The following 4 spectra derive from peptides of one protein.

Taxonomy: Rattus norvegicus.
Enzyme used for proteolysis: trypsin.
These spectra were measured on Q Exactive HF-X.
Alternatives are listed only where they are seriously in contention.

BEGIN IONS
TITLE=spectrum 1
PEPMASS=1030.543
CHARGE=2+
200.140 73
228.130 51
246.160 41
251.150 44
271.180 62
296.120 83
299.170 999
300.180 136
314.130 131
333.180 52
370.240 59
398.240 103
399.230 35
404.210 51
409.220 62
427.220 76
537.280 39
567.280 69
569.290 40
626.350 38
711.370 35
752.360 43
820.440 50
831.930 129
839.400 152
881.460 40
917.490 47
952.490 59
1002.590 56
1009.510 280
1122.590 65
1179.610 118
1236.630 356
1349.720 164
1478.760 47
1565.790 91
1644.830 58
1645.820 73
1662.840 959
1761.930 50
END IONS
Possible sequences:
1) GLQVPSELGGLGLSNTQYAR, 99%
Annotated peaks:
b3	299.170
y16	1662.840
y12	1236.630
y9	1009.510
y13	1349.720
y7	839.400
y16²⁺	831.930
y11	1179.610
b4	398.240
y15	1565.790
int PSEL	427.220
y16-NH3	1645.820
y10	1122.590
y3	409.220
a3	271.180
y8	952.490
y16-H2O	1644.830
y17	1761.930
y14	1478.760
y6	752.360
y2	246.160
b9	881.460
y4	537.280
b7	711.370

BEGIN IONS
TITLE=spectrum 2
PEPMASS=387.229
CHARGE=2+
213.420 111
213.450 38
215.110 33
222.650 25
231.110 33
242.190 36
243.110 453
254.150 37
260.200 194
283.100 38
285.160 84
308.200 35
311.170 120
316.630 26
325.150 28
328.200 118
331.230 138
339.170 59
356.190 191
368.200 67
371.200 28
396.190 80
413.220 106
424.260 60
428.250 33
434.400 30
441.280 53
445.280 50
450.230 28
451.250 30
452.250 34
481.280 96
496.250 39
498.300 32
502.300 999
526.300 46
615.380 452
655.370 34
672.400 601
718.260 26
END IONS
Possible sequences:
1) TGLGNALK, 99%
Annotated peaks:
y5	502.300
y7	672.400
int GNA	243.110
y6	615.380
y2	260.200
y3	331.230
b4-H2O	311.170
y4	445.280
b6-H2O	496.250
b3-H2O	254.150
y6²⁺	308.200
y7-NH3	655.370
y4-NH3	428.250

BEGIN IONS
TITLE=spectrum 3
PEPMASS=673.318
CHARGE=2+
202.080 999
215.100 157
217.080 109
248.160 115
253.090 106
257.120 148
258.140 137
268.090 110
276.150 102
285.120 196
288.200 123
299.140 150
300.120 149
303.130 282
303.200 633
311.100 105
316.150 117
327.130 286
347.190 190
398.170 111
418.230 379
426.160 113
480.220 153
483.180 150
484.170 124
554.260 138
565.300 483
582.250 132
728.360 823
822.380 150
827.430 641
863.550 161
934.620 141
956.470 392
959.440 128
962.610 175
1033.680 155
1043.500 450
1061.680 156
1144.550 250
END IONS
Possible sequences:
1) SNTSEVYFDGVK, 99%
Annotated peaks:
b2	202.080
y6	728.360
y7	827.430
y3	303.200
y5	565.300
y9	1043.500
y8	956.470
y4	418.230
b3	303.130
y10	1144.550
b3-H2O	285.120
int SEV	316.150
int SE	217.080

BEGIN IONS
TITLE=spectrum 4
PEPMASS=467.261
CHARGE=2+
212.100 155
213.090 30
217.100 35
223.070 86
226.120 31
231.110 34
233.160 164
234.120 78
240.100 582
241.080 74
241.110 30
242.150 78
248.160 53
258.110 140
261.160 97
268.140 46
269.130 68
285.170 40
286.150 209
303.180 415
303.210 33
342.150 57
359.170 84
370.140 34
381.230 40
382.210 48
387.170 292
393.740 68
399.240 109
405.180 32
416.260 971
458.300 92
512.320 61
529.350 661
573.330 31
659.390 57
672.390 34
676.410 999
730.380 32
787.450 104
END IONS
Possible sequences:
1) EQFLLQR, 95%
Annotated peaks:
y3	416.260
y4	529.350
b2-H2O	240.100
y2	303.180
b3-H2O	387.170
y2-NH3	286.150
b2	258.110
y3-NH3	399.240
y6-NH3	787.450
int FL	261.160
int LQ	242.150
y4-NH3	512.320
y5-NH3	659.390
y2-H2O	285.170
b3	405.180

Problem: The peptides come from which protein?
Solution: Very long-chain specific acyl-CoA dehydrogenase, mitochondrial (Acadvl, P45953).

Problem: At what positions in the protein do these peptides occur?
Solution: GLQVPSELGGLGLSNTQYAR (143-162), SNTSEVYFDGVK (305-316), TGLGNALK (485-492), EQFLLQR (561-567).

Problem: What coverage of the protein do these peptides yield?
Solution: 47 of 655 residues (7%).